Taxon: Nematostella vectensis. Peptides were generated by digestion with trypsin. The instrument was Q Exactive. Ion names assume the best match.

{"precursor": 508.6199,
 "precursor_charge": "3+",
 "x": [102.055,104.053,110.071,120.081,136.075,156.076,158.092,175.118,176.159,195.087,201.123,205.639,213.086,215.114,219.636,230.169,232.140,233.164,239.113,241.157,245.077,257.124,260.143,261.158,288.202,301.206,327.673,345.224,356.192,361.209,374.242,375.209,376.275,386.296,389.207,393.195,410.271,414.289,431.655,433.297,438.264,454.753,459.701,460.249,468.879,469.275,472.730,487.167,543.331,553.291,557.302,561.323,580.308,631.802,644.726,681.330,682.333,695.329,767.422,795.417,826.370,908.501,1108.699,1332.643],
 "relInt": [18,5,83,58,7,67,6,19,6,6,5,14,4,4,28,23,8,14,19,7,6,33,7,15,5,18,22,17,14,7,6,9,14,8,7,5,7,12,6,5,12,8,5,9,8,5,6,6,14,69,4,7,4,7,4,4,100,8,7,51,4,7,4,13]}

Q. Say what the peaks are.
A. y1 +H (156.076), y2 +T (257.124), y3 +V (356.192), y4 +I (469.275), b1 +(tmt)-A (301.206), b2 +H (438.264), b2^2+ (219.636), b3 +D (553.291), b4 +E (682.333), b5 +L (795.417), b6 +L (908.501), b6^2+ (454.753), y2-H2O (239.113), b5-H2O^2+ (389.207), a2 (410.271), a5 (767.422), internal-VT (201.123), internal-LF-CO (233.164), internal-DE (245.077), internal-LF (261.158), internal-LLF (374.242), immonium E (102.055), immonium H (110.071), immonium F (120.081), tag ion (230.169)

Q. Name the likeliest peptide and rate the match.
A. (tmt)-AHDELLFIVTH
Estimated confidence: secure, 99%